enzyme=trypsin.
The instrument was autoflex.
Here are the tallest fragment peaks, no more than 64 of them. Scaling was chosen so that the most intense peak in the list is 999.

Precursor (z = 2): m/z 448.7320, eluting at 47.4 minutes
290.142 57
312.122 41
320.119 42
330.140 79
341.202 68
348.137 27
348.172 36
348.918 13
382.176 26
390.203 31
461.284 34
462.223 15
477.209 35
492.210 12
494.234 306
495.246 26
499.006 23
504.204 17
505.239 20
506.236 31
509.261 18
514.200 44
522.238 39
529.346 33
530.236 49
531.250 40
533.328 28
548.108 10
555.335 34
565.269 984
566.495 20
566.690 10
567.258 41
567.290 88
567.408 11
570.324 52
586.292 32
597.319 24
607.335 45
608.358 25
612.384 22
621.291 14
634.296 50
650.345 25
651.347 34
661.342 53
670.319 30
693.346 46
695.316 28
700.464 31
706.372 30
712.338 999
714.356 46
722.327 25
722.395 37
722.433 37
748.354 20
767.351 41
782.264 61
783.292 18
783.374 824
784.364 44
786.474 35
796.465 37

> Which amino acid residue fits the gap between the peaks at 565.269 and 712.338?
The gap is 147.069, which matches phenylalanine (F), residue mass 147.068.

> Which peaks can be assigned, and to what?
y2 290.142, y3-NH3 330.140, y4-NH3 477.209, y4 494.234, y5 565.269, y6-NH3 695.316, y6 712.338, y7 783.374

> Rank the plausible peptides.
LAFAFGDR (0.99)

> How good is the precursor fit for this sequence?
The mass error is -6.4 ppm, as the calculated m/z is 448.7349.

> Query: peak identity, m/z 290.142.
The peak at m/z 290.142 belongs to y2, i.e. the last 2 residues (DR), charge 1+.

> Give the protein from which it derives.
Dystroglycan 1 (DAG1, Q14118), residues 633 to 640.

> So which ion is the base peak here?
At m/z 712.338: y6, corresponding to the last 6 residues (FAFGDR), charge 1+.